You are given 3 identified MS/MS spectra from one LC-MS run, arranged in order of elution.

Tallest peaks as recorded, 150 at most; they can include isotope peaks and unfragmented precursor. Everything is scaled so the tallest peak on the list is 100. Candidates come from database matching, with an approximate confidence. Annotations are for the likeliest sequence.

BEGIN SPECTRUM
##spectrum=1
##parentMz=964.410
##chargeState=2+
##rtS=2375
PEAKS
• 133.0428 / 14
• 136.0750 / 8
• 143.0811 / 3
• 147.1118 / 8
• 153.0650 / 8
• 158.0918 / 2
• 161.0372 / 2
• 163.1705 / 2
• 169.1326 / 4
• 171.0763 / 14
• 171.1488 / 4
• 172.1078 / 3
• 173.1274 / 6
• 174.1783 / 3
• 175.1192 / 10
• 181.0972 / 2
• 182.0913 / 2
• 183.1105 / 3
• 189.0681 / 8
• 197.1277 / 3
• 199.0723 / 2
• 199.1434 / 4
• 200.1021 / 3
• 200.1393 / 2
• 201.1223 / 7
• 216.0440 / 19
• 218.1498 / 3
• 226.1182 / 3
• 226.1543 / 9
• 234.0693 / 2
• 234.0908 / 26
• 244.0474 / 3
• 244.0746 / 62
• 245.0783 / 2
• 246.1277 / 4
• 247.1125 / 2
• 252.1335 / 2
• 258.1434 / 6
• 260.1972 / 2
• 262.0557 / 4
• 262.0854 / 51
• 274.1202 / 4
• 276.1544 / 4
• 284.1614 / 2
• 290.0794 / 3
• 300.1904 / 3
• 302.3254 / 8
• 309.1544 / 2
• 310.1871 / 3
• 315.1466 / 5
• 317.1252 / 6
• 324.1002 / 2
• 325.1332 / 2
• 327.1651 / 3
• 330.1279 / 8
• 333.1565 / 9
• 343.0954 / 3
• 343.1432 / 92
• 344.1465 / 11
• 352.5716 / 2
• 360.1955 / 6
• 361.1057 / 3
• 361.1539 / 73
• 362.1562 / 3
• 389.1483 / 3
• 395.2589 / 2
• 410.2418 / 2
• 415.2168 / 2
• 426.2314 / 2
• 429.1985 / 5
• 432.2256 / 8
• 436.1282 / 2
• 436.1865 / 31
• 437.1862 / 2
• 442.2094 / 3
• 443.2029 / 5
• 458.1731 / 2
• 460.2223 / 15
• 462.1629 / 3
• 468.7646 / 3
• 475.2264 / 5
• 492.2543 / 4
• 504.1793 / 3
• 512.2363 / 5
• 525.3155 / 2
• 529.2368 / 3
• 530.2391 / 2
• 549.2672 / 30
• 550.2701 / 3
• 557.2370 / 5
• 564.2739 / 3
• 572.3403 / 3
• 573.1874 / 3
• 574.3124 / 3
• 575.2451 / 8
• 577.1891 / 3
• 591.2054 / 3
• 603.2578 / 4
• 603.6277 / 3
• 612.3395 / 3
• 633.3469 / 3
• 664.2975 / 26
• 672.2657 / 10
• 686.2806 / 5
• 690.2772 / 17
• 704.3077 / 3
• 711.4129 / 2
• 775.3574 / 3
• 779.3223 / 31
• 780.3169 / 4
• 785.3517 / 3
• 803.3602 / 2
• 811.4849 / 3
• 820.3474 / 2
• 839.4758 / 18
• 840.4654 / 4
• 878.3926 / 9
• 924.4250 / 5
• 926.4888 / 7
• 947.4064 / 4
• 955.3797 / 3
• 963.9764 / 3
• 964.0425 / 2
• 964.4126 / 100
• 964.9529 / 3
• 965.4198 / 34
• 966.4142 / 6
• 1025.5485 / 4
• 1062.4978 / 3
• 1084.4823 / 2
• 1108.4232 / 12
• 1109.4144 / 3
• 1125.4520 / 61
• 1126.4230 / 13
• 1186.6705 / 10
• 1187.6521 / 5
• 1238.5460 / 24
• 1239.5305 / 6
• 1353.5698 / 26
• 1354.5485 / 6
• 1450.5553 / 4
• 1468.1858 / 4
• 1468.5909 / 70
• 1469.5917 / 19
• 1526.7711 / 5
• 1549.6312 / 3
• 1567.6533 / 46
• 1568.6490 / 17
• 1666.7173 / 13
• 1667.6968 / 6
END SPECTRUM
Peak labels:
133.0428,a1
147.1118,y1
171.1488,int(VV-CO)
173.1274,int(TV-CO)
199.1434,int(VV)
201.1223,int(TV)
234.0908,a2
244.0746,b2-H2O
245.0783,b2-H2O iso1
246.1277,int(IC[Carbamidomethyl]-CO)
258.1434,y2-H2O
262.0854,b2
274.1202,int(IC[Carbamidomethyl])
276.1544,y2
290.0794,int(C[Carbamidomethyl]E)
300.1904,int(TVV)
330.1279,int(VDD)
333.1565,a3
343.1432,b3-H2O
344.1465,int(DDI)
361.1539,b3
362.1562,b3 iso1
389.1483,int(DIC[Carbamidomethyl])
415.2168,int(TVVD)
429.1985,int(VVDD)
432.2256,a4
436.1865,y3
437.1862,y3 iso1
442.2094,b4-H2O
460.2223,b4
462.1629,int(C[Carbamidomethyl]SVD)
504.1793,int(DDIC[Carbamidomethyl])
549.2672,y4
550.2701,y4 iso1
557.2370,b5-H2O
575.2451,b5
664.2975,y5
672.2657,b6-H2O
690.2772,b6
779.3223,y6
785.3517,b7-H2O
803.3602,b7
878.3926,y7
947.4064,y8-H2O
964.4126,p^2
1108.4232,y9-NH3
1125.4520,y9
1238.5460,y10
1353.5698,y11
1468.5909,y12
1469.5917,y12 iso1
1549.6312,y13-H2O
1567.6533,y13
1568.6490,y13 iso1
1666.7173,y14
What it could be:
1) C[Carbamidomethyl]TVVDDIC[Carbamidomethyl]SVDDLC[Carbamidomethyl]EK | secure, 99%

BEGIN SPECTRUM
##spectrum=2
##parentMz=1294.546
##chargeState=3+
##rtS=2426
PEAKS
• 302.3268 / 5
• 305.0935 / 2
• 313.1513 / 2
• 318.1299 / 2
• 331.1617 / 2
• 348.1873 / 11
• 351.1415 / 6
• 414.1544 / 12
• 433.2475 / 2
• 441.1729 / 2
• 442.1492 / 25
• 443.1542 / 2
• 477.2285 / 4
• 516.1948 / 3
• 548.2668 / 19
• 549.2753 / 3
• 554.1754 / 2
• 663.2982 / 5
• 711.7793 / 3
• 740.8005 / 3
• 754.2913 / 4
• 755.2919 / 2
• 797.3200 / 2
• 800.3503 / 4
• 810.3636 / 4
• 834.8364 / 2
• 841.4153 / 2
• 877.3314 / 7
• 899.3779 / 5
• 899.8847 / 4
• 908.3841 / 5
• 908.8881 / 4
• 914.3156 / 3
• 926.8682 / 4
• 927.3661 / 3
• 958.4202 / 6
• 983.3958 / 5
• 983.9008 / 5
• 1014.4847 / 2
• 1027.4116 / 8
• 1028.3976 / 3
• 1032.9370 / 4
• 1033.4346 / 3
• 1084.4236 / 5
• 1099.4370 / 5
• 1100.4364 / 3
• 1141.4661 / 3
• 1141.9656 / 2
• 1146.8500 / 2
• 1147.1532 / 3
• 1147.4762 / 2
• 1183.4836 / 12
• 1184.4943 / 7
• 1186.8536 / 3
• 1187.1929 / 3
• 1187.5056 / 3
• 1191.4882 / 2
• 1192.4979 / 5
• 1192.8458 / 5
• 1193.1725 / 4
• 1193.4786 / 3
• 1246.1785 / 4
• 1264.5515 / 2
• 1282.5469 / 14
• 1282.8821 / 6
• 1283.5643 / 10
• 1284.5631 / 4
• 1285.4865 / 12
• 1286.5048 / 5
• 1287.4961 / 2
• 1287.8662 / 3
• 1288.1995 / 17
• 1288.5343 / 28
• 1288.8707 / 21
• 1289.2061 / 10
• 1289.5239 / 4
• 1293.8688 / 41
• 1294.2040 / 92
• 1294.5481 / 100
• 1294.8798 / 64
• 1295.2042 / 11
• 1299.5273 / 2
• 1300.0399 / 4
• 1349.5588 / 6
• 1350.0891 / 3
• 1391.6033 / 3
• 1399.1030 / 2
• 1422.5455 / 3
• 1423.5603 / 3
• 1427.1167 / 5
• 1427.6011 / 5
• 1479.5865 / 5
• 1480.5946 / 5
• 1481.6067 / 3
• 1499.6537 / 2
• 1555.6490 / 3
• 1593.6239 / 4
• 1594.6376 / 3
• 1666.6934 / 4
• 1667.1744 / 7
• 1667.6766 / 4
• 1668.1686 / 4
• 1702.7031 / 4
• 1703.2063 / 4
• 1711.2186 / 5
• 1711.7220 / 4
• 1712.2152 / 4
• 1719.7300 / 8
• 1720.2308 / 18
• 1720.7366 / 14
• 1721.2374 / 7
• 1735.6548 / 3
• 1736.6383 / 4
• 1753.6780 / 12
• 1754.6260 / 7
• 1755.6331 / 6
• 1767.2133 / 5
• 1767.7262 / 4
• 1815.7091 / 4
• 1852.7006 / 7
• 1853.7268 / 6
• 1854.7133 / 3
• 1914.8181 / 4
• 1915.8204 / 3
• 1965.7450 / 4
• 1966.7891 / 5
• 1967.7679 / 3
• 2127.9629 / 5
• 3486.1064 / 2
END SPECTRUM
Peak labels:
305.0935,b3
313.1513,int(PTN)
318.1299,int(SET)
331.1617,y3-NH3
348.1873,y3
414.1544,a4
442.1492,b4
443.1542,b4 iso1
477.2285,y4
548.2668,y5
549.2753,y5 iso1
663.2982,y6
711.7793,y12^2
754.2913,b7
755.2919,b7 iso1
797.3200,y14^2
800.3503,b15^2
810.3636,y7
877.3314,y15^2
899.3779,b17-H2O^2
899.8847,b17-H2O^2 iso1
908.3841,b17^2
908.8881,b17^2 iso1
914.3156,b8
926.8682,y16^2
927.3661,y16^2 iso1
983.3958,y17^2
983.9008,y17^2 iso1
1027.4116,b9
1032.9370,y18^2
1033.4346,y18^2 iso1
1084.4236,b10
1099.4370,y9
1100.4364,y9 iso1
1183.4836,b11
1184.4943,b11 iso1
1191.4882,y21^2
1192.4979,b22-NH3^2
1264.5515,b12-H2O
1282.5469,b12
1285.4865,y11
1287.8662,p-H2O^3
1288.1995,p-NH3^3
1288.5343,p-NH3^3 iso1
1288.8707,p-NH3^3 iso2
1289.2061,p-NH3^3 iso3
1299.5273,y23^2
1300.0399,y23^2 iso1
1422.5455,y12
1423.5603,y12 iso1
1427.1167,y26^2
1479.5865,y13
1480.5946,y13 iso1
1481.6067,y13 iso2
1593.6239,y14
1594.6376,y14 iso1
1666.6934,b30^2
1711.2186,y31-NH3^2
1711.7220,y31-NH3^2 iso1
1712.2152,y31-NH3^2 iso2
1719.7300,y31^2
1720.2308,y31^2 iso1
1720.7366,y31^2 iso2
1721.2374,y31^2 iso3
1735.6548,y15-H2O
1736.6383,y15-NH3
1753.6780,y15
1852.7006,y16
1914.8181,b18
1915.8204,b18 iso1
What it could be:
1) SGC[Carbamidomethyl]HPTNC[Carbamidomethyl]LGVVSETSEVLVC[Carbamidomethyl]NGHGEC[Carbamidomethyl]EFDAENSK via the M+2 peak | secure, 99%

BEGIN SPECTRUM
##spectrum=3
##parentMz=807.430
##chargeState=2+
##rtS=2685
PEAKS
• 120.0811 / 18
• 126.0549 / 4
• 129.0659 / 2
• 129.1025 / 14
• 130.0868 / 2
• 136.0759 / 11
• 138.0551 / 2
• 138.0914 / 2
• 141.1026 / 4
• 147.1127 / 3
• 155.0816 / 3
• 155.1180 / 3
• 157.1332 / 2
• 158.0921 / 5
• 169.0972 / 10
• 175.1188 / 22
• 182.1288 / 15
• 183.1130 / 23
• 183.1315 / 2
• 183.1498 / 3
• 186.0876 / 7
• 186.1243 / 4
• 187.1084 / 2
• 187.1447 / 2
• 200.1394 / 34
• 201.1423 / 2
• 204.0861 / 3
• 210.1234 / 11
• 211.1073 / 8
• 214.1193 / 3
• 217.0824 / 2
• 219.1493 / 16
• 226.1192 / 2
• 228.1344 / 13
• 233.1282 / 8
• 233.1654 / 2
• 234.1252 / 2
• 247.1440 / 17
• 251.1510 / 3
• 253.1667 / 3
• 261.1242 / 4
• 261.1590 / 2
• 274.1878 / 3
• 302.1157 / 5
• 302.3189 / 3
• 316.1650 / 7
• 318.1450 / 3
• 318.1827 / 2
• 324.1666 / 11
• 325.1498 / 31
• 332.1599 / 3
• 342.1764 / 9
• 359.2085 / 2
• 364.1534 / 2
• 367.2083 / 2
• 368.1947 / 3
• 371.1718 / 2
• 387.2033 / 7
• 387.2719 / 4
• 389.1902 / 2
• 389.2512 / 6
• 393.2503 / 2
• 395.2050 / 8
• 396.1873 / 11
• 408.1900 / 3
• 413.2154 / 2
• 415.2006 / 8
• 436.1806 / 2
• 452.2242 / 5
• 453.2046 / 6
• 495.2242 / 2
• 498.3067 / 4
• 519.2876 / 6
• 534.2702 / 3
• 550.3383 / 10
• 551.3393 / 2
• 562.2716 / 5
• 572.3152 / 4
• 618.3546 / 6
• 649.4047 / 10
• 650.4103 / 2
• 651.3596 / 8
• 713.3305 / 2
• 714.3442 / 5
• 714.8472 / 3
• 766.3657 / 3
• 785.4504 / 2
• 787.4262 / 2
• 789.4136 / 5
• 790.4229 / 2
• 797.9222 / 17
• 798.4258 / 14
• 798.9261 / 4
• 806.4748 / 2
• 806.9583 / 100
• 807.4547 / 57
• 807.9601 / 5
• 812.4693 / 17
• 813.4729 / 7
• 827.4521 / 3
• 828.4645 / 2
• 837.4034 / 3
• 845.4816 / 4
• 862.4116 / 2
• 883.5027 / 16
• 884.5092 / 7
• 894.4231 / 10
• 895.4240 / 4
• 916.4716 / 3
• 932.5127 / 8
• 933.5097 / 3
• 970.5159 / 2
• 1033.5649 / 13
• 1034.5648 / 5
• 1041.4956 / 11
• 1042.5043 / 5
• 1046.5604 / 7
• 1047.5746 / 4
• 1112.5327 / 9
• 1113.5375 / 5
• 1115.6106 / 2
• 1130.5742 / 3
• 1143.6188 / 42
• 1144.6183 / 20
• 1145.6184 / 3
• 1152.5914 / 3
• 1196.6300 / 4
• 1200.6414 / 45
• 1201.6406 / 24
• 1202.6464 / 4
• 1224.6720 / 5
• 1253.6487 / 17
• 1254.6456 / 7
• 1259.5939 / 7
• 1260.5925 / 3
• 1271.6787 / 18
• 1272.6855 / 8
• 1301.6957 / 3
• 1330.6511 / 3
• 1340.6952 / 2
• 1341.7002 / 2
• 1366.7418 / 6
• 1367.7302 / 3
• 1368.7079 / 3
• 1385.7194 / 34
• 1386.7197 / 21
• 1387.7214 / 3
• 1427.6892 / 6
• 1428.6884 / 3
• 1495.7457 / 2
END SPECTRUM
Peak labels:
129.0659,int(AG)
136.0759,immonium Y
155.0816,int(GP)
158.0921,y1-NH3
175.1188,y1
186.0876,int(NA)
186.1243,int(VN-CO)
200.1394,a2
201.1423,a2 iso1
210.1234,b2-H2O
211.1073,b2-NH3
214.1193,int(VN)
226.1192,int(AGP)
228.1344,b2
233.1282,int(PY-CO)
261.1242,int(PY)
274.1878,y2
318.1450,int(GPY)
324.1666,b3-H2O
325.1498,b3-NH3
332.1599,int(PYA)
342.1764,b3
387.2719,y3
395.2050,b4-H2O
396.1873,b4-NH3
413.2154,b4
452.2242,b5-H2O
453.2046,b5-NH3
495.2242,int(PYAY)
550.3383,y4
551.3393,y4 iso1
572.3152,y9^2
649.4047,y5
650.4103,y5 iso1
713.3305,b7-NH3
797.9222,p-H2O^2
798.4258,p-H2O^2 iso1
798.9261,p-H2O^2 iso2
812.4693,y6
813.4729,y6 iso1
883.5027,y7
884.5092,y7 iso1
1046.5604,y8
1143.6188,y9
1144.6183,y9 iso1
1145.6184,y9 iso2
1200.6414,y10
1201.6406,y10 iso1
1202.6464,y10 iso2
1271.6787,y11
1272.6855,y11 iso1
1368.7079,y12-NH3
1385.7194,y12
1386.7197,y12 iso1
1387.7214,y12 iso2
What it could be:
1) QVNAGPYAYVYLVR via the M+1 peak | secure, 99%

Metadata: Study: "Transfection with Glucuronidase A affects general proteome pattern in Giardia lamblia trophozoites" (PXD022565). This one is from Giardia duodenalis assemblage B. The study tests how stable transfection with a plasmid expressing a foreign gene (E. coli glucuronidase A, GusA, with a puromycin resistance marker) changes the whole proteome of Giardia lamblia WBC6 trophozoites. Untransfected and GusA-transfected trophozoites were compared by label-free shotgun proteomics with three biological replicates each and three repeat injections. Sample details: strain: WBC6; material: trophozoites; genotype: wild type (untransfected); medium: modified TYI-S-33. Protease for the digest: trypsin. The fragmentation method was HCD, and the measurements were made on Q Exactive HF.